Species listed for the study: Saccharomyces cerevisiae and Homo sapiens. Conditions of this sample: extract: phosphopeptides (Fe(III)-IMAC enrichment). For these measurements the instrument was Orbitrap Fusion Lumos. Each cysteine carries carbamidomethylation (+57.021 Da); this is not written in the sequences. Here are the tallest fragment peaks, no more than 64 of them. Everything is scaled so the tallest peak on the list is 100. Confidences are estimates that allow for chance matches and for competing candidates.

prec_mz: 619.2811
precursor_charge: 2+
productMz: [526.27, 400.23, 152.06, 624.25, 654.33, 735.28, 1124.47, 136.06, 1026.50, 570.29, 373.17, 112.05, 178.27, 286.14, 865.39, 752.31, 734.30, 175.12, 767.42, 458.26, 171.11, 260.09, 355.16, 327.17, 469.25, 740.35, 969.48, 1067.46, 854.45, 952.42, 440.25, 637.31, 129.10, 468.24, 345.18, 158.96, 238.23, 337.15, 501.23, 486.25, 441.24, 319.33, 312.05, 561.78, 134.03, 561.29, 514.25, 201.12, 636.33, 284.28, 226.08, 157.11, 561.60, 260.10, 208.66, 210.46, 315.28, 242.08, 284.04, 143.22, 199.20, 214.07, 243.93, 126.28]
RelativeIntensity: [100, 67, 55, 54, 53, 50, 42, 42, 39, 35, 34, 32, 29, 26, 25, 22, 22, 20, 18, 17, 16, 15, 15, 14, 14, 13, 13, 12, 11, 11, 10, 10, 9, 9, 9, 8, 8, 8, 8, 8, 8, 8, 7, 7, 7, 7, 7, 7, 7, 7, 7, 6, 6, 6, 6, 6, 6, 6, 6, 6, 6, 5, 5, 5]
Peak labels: 175.12 -> y_1 | 400.23 -> y_3 | 624.25 -> y_5 | 752.31 -> y_6 | 865.39 -> y_7 | 952.42 -> y_8 | 1067.46 -> y_9 | 1124.47 -> y_10 | 171.11 -> b_2 | 286.14 -> b_3 | 373.17 -> b_4 | 486.25 -> b_5 | 469.25 -> y_4-H3PO4 | 526.27 -> y_5-H3PO4 | 734.30 -> y_6-H2O | 735.28 -> y_6-NH3 | 767.42 -> y_7-H3PO4 | 854.45 -> y_8-H3PO4 | 969.48 -> y_9-H3PO4 | 1026.50 -> y_10-H3PO4 | 355.16 -> b_4-H2O | 468.24 -> b_5-H2O | 740.35 -> b_8-H3PO4 | 345.18 -> a_4 | 458.26 -> a_5 | 570.29 -> prec-H3PO4^2 | 201.12 -> int(SL) | 242.08 -> int(GDS-H2O) | 260.09 -> int(GDS)
Proposed sequence: IGDSLQGS(ph)PQR, probability 0.99
Mods: phosphorylation on S8 | Formula: C47H81N16O21P | Calculated monoisotopic mass: 1236.5500 Da | Precursor mass error: -1.9 ppm | Matched intensity: 63% | Measured neutral mass: 1236.548 Da